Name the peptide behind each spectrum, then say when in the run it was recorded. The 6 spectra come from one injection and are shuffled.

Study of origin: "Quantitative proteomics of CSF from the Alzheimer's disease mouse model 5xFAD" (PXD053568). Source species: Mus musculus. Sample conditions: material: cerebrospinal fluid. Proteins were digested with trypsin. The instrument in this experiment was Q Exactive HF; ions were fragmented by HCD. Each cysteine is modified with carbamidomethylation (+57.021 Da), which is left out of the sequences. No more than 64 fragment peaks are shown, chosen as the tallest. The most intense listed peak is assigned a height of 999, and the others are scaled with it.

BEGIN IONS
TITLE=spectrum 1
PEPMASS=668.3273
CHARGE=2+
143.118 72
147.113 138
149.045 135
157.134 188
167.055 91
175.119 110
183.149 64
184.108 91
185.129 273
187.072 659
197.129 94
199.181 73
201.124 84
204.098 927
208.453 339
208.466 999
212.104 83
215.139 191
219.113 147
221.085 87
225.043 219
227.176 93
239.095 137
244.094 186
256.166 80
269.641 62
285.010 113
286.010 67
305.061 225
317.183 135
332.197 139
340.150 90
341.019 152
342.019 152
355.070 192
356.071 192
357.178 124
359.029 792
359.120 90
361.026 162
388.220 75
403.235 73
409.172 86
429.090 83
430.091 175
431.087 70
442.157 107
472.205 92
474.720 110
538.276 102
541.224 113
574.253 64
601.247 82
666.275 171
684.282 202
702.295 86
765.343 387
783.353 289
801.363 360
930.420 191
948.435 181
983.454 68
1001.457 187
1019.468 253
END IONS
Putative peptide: ELDQDTVFALAN
Assignment confidence: secure, 99%
Fragment ions: {"y2-NH3+": 187.072, "y2+": 204.098, "a2+": 215.139, "internal-ALA": 256.166, "y3+": 317.183, "internal-FAL": 332.197, "b3-H2O+": 340.150, "internal-LDQ": 357.178, "internal-DQD": 359.120, "y4+": 388.220, "internal-FALA": 403.235, "internal-LDQD": 472.205, "b5+": 601.247, "b6-H2O+": 684.282, "b6+": 702.295, "b7-H2O+": 783.353, "b7+": 801.363, "b8-H2O+": 930.420, "b8+": 948.435, "b9-H2O+": 1001.457, "b9+": 1019.468}
Elution time: 92.6 minutes

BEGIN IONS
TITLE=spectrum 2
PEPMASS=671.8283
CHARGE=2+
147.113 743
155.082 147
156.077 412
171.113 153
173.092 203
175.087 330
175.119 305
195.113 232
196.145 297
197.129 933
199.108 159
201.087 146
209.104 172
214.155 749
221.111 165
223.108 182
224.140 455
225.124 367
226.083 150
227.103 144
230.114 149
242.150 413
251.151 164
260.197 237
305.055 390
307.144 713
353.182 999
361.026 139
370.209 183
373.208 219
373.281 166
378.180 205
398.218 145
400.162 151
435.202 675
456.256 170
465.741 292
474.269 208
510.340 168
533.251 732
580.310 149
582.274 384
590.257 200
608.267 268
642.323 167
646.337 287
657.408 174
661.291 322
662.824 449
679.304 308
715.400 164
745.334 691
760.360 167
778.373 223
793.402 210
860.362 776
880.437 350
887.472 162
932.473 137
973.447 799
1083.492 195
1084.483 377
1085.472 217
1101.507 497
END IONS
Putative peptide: QLQLDYFGACK
Assignment confidence: secure, 99%
Fragment ions: {"y1+": 147.113, "a2+": 214.155, "b2-H2O+": 224.140, "b2-NH3+": 225.124, "b2+": 242.150, "y2+": 307.144, "b3-NH3+": 353.182, "b3+": 370.209, "y3+": 378.180, "y4+": 435.202, "b5-H2O+": 580.310, "y5+": 582.274, "prec-H2O++": 662.824, "y6+": 745.334, "y7+": 860.362, "y8+": 973.447, "y9-H2O+": 1083.492, "y9-NH3+": 1084.483, "y9+": 1101.507}
Elution time: 76.5 minutes

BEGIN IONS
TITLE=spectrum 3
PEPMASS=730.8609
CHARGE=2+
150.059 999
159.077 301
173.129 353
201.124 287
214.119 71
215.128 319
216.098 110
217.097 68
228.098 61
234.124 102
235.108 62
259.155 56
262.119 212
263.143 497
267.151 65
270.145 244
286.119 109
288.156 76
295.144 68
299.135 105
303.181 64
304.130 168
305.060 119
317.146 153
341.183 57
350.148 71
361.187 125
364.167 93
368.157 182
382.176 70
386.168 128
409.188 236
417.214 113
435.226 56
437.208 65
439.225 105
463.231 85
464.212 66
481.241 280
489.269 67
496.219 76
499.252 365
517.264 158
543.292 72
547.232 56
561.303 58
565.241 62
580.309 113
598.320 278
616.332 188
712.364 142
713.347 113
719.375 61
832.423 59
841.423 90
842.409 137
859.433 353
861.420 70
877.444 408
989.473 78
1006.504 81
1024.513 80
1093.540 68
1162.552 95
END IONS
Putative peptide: SAGTSLVNFFSSLM
Assignment confidence: secure, 99%
Fragment ions: {"y1+": 150.059, "b2+": 159.077, "internal-SL-CO": 173.129, "internal-SL": 201.124, "internal-VN": 214.119, "b3+": 216.098, "internal-FS-H2O": 217.097, "internal-NF-CO": 234.124, "internal-FS": 235.108, "internal-NF": 262.119, "y2+": 263.143, "internal-FF-CO": 267.151, "internal-SSL-H2O": 270.145, "internal-SSL": 288.156, "internal-FF": 295.144, "b4-H2O+": 299.135, "b4+": 317.146, "internal-VNF": 361.187, "internal-FFS-H2O": 364.167, "internal-FFS": 382.176, "b5-H2O+": 386.168, "internal-NFF": 409.188, "internal-FSSL": 435.226, "y4+": 437.208, "a6+": 489.269, "internal-NFFS": 496.219, "b6-H2O+": 499.252, "b6+": 517.264, "b7-H2O+": 598.320, "b7+": 616.332, "b8-H2O+": 712.364, "b8-NH3+": 713.347, "b9-H2O+": 859.433, "b9+": 877.444, "b10-H2O+": 1006.504, "b10+": 1024.513, "b11-H2O+": 1093.540}
Elution time: 121.4 minutes

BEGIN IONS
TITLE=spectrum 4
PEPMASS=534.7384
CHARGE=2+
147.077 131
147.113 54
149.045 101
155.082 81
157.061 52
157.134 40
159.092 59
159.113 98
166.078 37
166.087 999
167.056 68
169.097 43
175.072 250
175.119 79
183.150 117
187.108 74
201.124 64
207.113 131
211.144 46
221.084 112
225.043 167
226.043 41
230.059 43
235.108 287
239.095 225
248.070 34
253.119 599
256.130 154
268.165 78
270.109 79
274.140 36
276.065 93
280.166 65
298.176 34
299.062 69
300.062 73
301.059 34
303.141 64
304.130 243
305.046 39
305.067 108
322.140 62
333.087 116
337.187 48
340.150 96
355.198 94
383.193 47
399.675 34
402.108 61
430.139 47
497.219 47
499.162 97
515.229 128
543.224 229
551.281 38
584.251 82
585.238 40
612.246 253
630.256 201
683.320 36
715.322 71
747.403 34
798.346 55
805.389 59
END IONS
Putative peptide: CDGPLSVSSF
Assignment confidence: secure, 99%
Fragment ions: {"internal-SS-CO": 147.077, "internal-GP": 155.082, "internal-SS-H2O": 157.061, "internal-SV-CO": 159.113, "y1+": 166.087, "internal-SV-H2O": 169.097, "internal-SS": 175.072, "internal-PL-CO": 183.150, "internal-SV": 187.108, "internal-LS": 201.124, "internal-PL": 211.144, "y2-H2O+": 235.108, "a2+": 248.070, "y2+": 253.119, "internal-SVS-H2O": 256.130, "internal-GPL": 268.165, "internal-DGP": 270.109, "internal-SVS": 274.140, "b2+": 276.065, "internal-PLS-H2O": 280.166, "internal-PLS": 298.176, "y3-H2O+": 322.140, "b3+": 333.087, "y3+": 340.150, "internal-GPLS": 355.198, "internal-DGPL": 383.193, "b4+": 430.139, "a5+": 515.229, "b5+": 543.224, "b6-H2O+": 612.246, "b6+": 630.256, "b8-H2O+": 798.346}
Elution time: 81.9 minutes

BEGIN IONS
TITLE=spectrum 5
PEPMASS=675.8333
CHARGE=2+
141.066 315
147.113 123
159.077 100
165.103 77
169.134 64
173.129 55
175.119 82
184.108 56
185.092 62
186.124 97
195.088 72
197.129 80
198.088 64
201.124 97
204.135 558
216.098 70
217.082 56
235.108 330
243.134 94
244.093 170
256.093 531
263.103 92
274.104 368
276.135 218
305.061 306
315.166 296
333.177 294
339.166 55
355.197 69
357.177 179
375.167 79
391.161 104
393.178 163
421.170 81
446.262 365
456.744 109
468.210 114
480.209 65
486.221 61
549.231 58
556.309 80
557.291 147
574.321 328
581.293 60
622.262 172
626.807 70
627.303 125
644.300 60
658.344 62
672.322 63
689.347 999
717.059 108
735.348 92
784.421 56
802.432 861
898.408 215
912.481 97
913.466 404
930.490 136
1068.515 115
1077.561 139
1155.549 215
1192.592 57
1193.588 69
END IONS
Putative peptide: GTDFQLN(+0.98)QLEGK
Assignment confidence: secure, 99%
Fragment ions: {"b2-H2O+": 141.066, "y1+": 147.113, "b2+": 159.077, "y2-H2O+": 186.124, "y2+": 204.135, "internal-N(+0.98)Q-CO": 216.098, "internal-TD": 217.082, "internal-DF-CO": 235.108, "internal-LE": 243.134, "internal-N(+0.98)Q": 244.093, "b3-H2O+": 256.093, "internal-DF": 263.103, "b3+": 274.104, "internal-FQ": 276.135, "y3-H2O+": 315.166, "y3+": 333.177, "internal-QLN(+0.98)": 357.177, "internal-DFQ": 391.161, "a4+": 393.178, "b4+": 421.170, "y4+": 446.262, "y8-H2O++": 456.744, "internal-N(+0.98)QLE": 486.221, "b5+": 549.231, "y5-H2O+": 556.309, "y5-NH3+": 557.291, "y5+": 574.321, "b6-H2O+": 644.300, "y6-NH3+": 672.322, "y6+": 689.347, "y7-H2O+": 784.421, "y7+": 802.432, "y8-H2O+": 912.481, "y8-NH3+": 913.466, "y8+": 930.490, "y9+": 1077.561, "y10+": 1192.592, "y10+ 13C": 1193.588}
Elution time: 60.4 minutes

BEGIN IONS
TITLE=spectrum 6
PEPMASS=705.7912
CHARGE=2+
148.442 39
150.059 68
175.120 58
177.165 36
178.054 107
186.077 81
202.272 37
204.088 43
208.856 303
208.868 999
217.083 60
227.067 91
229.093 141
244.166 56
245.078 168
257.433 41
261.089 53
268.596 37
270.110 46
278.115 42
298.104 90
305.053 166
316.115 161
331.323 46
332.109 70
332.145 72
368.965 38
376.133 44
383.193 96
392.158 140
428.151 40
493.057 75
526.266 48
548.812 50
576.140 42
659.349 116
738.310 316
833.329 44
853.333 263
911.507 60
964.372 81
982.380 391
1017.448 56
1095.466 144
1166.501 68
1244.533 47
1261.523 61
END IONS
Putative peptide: EDALEDTRDSEM
Assignment confidence: secure, 99%
Fragment ions: {"y1+": 150.059, "a2+": 217.083, "b2-H2O+": 227.067, "b2+": 245.078, "y2-H2O+": 261.089, "b3-H2O+": 298.104, "b3+": 316.115, "internal-DSE": 332.109, "y6+": 738.310, "y7+": 853.333, "y8-H2O+": 964.372, "y8+": 982.380, "y9+": 1095.466, "y10+": 1166.501, "b11+": 1261.523}
Elution time: 41.1 minutes